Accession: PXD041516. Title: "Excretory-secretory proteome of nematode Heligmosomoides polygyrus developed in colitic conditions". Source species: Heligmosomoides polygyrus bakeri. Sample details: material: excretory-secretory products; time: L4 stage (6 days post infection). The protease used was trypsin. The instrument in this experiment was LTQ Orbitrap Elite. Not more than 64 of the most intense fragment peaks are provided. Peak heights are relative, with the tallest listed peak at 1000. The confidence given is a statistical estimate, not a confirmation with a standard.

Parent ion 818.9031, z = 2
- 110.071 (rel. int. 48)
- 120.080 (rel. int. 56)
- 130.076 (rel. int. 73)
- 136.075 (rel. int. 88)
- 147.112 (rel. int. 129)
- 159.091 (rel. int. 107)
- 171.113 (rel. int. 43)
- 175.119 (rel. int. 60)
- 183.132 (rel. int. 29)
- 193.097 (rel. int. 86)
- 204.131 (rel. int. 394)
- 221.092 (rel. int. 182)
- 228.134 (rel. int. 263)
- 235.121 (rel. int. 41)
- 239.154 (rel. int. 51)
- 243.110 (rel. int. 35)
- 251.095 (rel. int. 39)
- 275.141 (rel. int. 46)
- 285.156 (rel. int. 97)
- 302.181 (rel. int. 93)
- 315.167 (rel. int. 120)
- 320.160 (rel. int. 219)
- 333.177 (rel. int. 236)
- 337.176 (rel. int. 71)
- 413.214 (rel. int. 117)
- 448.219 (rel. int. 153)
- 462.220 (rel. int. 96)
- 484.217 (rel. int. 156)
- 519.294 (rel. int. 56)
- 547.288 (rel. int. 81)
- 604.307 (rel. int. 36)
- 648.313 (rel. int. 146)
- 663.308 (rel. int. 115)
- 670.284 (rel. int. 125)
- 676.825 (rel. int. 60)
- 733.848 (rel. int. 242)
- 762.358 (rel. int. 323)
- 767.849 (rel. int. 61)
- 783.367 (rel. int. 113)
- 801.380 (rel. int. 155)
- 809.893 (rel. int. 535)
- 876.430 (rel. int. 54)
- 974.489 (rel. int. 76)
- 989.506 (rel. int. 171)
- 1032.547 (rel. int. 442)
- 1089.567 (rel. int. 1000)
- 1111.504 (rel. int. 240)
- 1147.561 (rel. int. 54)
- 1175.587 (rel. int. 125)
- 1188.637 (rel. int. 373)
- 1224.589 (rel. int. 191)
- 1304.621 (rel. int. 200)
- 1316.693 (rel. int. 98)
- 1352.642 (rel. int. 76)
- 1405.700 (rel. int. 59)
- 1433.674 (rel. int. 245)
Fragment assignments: 147.11 -> y1 | 204.13 -> y2 | 333.18 -> y3 | 462.22 -> y4 | 974.49 -> y8 | 1111.50 -> y9 | 1224.59 -> y10 | 1352.64 -> y11 | 676.83 -> y11^2 | 733.85 -> y12^2 | 762.36 -> y13^2 | 171.11 -> b2 | 285.16 -> b3 | 413.21 -> b4 | 663.31 -> b6 | 876.43 -> b8 | 989.51 -> b9 | 1175.59 -> b10 | 1304.62 -> b11 | 1433.67 -> b12 | 315.17 -> y3-18 | 809.89 -> precursor-18^2 | 243.11 -> NQ internal | 159.09 -> imm. W
Best candidate: LGNQLDNVLWEEGK with a sodium ion in place of a proton (+21.982 Da); the site is not settled 90%
Precursor neutral mass: 1635.792 Da